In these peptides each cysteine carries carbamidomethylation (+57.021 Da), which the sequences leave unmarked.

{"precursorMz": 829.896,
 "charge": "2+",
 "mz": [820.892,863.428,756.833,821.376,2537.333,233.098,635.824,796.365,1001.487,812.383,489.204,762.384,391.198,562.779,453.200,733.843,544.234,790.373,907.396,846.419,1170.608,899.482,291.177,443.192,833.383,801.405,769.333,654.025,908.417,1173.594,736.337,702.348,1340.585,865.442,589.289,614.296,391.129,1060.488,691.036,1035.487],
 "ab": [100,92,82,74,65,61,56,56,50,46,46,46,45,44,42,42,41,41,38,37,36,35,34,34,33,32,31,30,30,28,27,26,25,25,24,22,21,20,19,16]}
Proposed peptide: EMEVVAHTYLDSHK - 0.90
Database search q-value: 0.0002 | Protein match: Cilia- and flagella-associated protein 161 (Cfap161, Q6P8Y0) | Location: 246-259 | Neutral mass: 1657.777 Da
Annotated peaks:
762.384  y_6
863.428  y_7
1170.608  y_10
489.204  b_4
796.365  b_7
1060.488  b_9
756.833  b_13(2+)
846.419  y_7-NH3
233.098  a_2
820.892  precursor-H2O(2+)
821.376  precursor-NH3(2+)

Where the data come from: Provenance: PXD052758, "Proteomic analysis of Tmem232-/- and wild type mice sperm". The sample under study is from Mus musculus. Sample conditions: material: sperm from caudal epididymis; time: 8 weeks old; multiplexed genotypes: Tmem232 knockout and wild type. Peptides were produced with trypsin as the protease. Instrument of acquisition: timsTOF Pro. Fragment m/z values are singly charged equivalents where a charge could be assigned, and as recorded otherwise.